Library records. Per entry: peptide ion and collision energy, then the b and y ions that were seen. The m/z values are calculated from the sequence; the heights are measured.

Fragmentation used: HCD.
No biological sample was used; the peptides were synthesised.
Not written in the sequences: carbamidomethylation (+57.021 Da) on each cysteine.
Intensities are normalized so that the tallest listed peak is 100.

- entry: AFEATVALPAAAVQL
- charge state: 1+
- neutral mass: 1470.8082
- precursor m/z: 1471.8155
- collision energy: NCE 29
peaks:
1340.7208 = 1% "b14"
1212.6624 = 2% "b13"
1113.5939 = 4% "b12"
1042.5568 = 4% "b11"
971.5197 = 2% "b10"
952.5826 = 1% "y10"
900.4825 = 2% "b9"
853.5142 = 2% "y9"
803.4298 = 22% "b8"
782.4771 = 14% "y8"
690.3457 = 38% "b7"
669.3930 = 100% "y7"
619.3086 = 15% "b6"
572.3402 = 1% "y6"
520.2402 = 7% "b5"
501.3031 = 3% "y5"
430.2660 = 2% "y4"
419.1925 = 8% "b4"
359.2289 = 3% "y3"
348.1554 = 11% "b3"
260.1605 = 6% "y2"
219.1128 = 2% "b2"
END

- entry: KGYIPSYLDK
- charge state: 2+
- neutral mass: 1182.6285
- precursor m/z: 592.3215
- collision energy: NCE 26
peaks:
1055.5408 = 61% "y9"
1037.5303 = 19% "b9"
998.5193 = 14% "y8"
922.5033 = 16% "b8"
835.4560 = 14% "y7"
809.4192 = 9% "b7"
722.3719 = 100% "y6"
646.3559 = 3% "b6"
625.3192 = 3% "y5"
538.2871 = 3% "y4"
462.2711 = 45% "b4"
375.2238 = 8% "y3"
349.1870 = 7% "b3"
262.1397 = 21% "y2"
186.1237 = 6% "b2"
147.1128 = 17% "y1"
END

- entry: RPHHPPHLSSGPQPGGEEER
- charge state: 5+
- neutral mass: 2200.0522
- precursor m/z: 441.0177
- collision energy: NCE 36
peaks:
859.4434 = 7% "b7"
773.3424 = 57% "y7"
676.2897 = 74% "y6"
625.3317 = 8% "b5"
619.2682 = 36% "y5"
602.3101 = 36% "b11++"
573.7994 = 3% "b10++"
562.2467 = 7% "y4"
530.2834 = 10% "b9++"
528.2790 = 100% "b4"
528.2711 = 100% "b15+++"
486.7674 = 18% "b8++"
433.2041 = 23% "y3"
430.2253 = 86% "b7++"
401.8759 = 15% "b11+++"
391.2201 = 27% "b3"
387.1748 = 20% "y7++"
382.8687 = 3% "b10+++"
361.6959 = 2% "b6++"
353.8580 = 7% "b9+++"
324.8474 = 5% "b8+++"
313.1695 = 6% "b5++"
304.1616 = 32% "y2"
287.1526 = 6% "b7+++"
264.6431 = 17% "b4++"
254.1611 = 32% "b2"
196.1137 = 1% "b3++"
175.1190 = 33% "y1"
END

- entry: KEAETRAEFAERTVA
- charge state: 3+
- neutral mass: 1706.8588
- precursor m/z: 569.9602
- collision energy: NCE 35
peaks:
993.5000 = 4% "y9"
922.4629 = 2% "y8"
915.4531 = 1% "b8"
793.4203 = 6% "y7"
790.3892 = 100% "y14++"
760.3786 = 1% "b13++"
725.8679 = 79% "y13++"
715.3734 = 1% "b6"
709.8548 = 1% "b12++"
690.3493 = 14% "y12++"
646.3519 = 5% "y6"
631.8042 = 2% "b11++"
625.8280 = 33% "y11++"
575.3148 = 5% "y5"
575.3042 = 5% "y10++"
567.2829 = 2% "b10++"
559.2722 = 1% "b5"
531.7643 = 1% "b9++"
458.2302 = 4% "b8++"
458.2245 = 4% "b4"
446.2722 = 6% "y4"
397.2138 = 1% "y7++"
393.7089 = 1% "b7++"
358.1903 = 1% "b6++"
329.1819 = 1% "b3"
290.1711 = 1% "y3"
258.1448 = 4% "b2"
189.1234 = 2% "y2"
END

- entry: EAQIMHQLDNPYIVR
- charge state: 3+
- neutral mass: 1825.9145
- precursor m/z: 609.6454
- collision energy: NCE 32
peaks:
1385.6995 = 2% "y11"
1254.6589 = 3% "y10"
1180.5415 = 5% "b10"
1117.6000 = 16% "y9"
1066.4987 = 4% "b9"
989.5414 = 14% "y8"
951.4717 = 2% "b8"
876.4574 = 23% "y7"
838.3876 = 5% "b7"
813.9247 = 5% "y13++"
777.3745 = 1% "b13++"
761.4304 = 33% "y6"
749.8954 = 12% "y12++"
710.3290 = 3% "b6"
693.3533 = 15% "y11++"
647.3875 = 100% "y5"
627.8331 = 26% "y10++"
573.2701 = 3% "b5"
559.3036 = 1% "y9++"
550.3348 = 54% "y4"
442.2296 = 2% "b4"
387.2714 = 43% "y3"
381.2189 = 3% "y6++"
329.1456 = 9% "b3"
324.1974 = 59% "y5++"
274.1874 = 18% "y2"
201.0870 = 7% "b2"
175.1190 = 19% "y1"
END

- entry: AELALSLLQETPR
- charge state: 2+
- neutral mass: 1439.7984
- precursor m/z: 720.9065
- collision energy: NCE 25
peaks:
1240.7260 = 7% "y11"
1169.6412 = 4% "b11"
1127.6418 = 24% "y10"
1068.5935 = 6% "b10"
1056.6047 = 46% "y9"
943.5208 = 100% "y8"
939.5510 = 3% "b9"
856.4887 = 34% "y7"
811.4924 = 10% "b8"
743.4046 = 56% "y6"
698.4083 = 14% "b7"
685.3879 = 1% "y12++"
630.3206 = 48% "y5"
620.8666 = 10% "y11++"
585.3243 = 13% "b6"
564.3246 = 3% "y10++"
528.8060 = 4% "y9++"
502.2620 = 20% "y4"
498.2922 = 23% "b5"
428.7480 = 1% "y7++"
385.2082 = 47% "b4"
373.2194 = 24% "y3"
314.1711 = 43% "b3"
272.1717 = 36% "y2"
201.0870 = 25% "b2"
175.1190 = 2% "y1"
END

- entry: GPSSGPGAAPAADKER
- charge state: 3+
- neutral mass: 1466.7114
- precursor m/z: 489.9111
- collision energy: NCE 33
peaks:
985.5061 = 8% "y10"
857.4476 = 22% "y8"
786.4105 = 100% "y7"
689.3577 = 12% "y6"
682.3155 = 8% "b9"
657.3259 = 20% "y14++"
618.3206 = 20% "y5"
613.8098 = 11% "y13++"
570.2938 = 28% "y12++"
547.2834 = 7% "y4"
541.7831 = 48% "y11++"
432.2565 = 13% "y3"
429.2274 = 9% "y8++"
393.7089 = 61% "y7++"
309.6639 = 6% "y5++"
242.1135 = 11% "b3"
175.1190 = 9% "y1"
155.0815 = 35% "b2"
END

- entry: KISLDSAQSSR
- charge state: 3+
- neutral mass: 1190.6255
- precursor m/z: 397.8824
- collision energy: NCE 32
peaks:
950.4537 = 1% "y9"
863.4218 = 1% "y8"
843.4570 = 1% "b8"
750.3376 = 2% "y7"
715.3985 = 4% "b7"
644.3614 = 19% "b6"
635.3107 = 7% "y6"
557.3293 = 23% "b5"
548.2787 = 14% "y5"
477.2416 = 97% "y4"
442.3024 = 14% "b4"
349.1830 = 100% "y3"
329.2183 = 11% "b3"
322.6843 = 1% "b6++"
279.1683 = 1% "b5++"
274.6430 = 1% "y5++"
262.1510 = 20% "y2"
242.1863 = 7% "b2"
239.1244 = 3% "y4++"
175.1190 = 25% "y1"
175.0951 = 2% "y3++"
END

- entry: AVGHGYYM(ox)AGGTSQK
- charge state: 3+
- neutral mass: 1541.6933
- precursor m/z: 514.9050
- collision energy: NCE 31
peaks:
1178.5146 = 3% "y11"
966.4138 = 2% "b9"
958.4299 = 1% "y9"
895.3767 = 11% "b8"
795.3665 = 7% "y8"
748.3413 = 57% "b7"
736.3354 = 4% "y14++"
686.8011 = 10% "y13++"
648.3311 = 98% "y7"
585.2780 = 20% "b6"
577.2940 = 100% "y6"
520.2725 = 40% "y5"
512.2213 = 1% "b10++"
483.7105 = 3% "b9++"
479.7186 = 3% "y9++"
463.2511 = 7% "y4"
448.1920 = 29% "b8++"
422.2146 = 5% "b5"
398.1869 = 6% "y8++"
374.6743 = 9% "b7++"
365.1932 = 5% "b4"
362.2034 = 15% "y3"
324.6692 = 4% "y7++"
289.1506 = 2% "y6++"
275.1714 = 8% "y2"
232.1292 = 1% "y4++"
228.1343 = 1% "b3"
171.1128 = 12% "b2"
147.1128 = 10% "y1"
END

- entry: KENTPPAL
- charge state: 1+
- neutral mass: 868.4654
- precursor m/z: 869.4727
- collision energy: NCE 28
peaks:
738.3781 = 7% "b7"
570.2882 = 6% "b5"
498.2922 = 4% "y5"
473.2354 = 13% "b4"
397.2445 = 100% "y4"
300.1918 = 4% "y3"
END